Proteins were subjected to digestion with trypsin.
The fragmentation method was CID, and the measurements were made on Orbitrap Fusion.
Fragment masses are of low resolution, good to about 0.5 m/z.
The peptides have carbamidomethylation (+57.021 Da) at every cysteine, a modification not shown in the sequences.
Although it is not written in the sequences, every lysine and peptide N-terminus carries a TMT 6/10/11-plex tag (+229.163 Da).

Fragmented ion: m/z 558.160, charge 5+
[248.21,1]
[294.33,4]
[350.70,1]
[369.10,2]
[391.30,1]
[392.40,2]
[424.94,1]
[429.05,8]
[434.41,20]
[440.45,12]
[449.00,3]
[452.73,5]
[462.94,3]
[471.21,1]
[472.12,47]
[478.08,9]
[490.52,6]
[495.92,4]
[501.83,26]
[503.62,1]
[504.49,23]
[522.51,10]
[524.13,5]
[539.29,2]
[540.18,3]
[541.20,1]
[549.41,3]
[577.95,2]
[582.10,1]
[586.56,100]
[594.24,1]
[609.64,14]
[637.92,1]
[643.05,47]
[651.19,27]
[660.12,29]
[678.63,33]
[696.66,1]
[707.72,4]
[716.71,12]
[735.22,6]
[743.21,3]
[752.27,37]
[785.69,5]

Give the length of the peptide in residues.
19 residues long.

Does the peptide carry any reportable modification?
No, nothing to report.

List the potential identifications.
* KLPPLPLTLALGAFLNHRK, 0.99

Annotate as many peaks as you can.
586.56 y8++
643.05 y9++
752.27 b10++
678.63 y10++
660.12 b8++
504.49 b5++
609.64 b7++
716.71 b9++
522.51 y6++
429.05 y9+++
490.52 y11+++
735.22 y11++
785.69 y12++
452.73 y10+++
524.13 y12+++
707.72 b9-H2O++
294.33 b1++
449.00 y5++
743.21 b10-H2O++

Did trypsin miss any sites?
2; cleavage was missed after K1 and R18.

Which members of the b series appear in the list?
b1, b5, b7, b8, b9 and b10.

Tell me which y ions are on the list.
y5, y6, y8, y9, y10, y11 and y12.

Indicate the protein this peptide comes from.
Mitochondrial import receptor subunit TOM40 homolog (TOMM40, O96008), residues 331 to 349.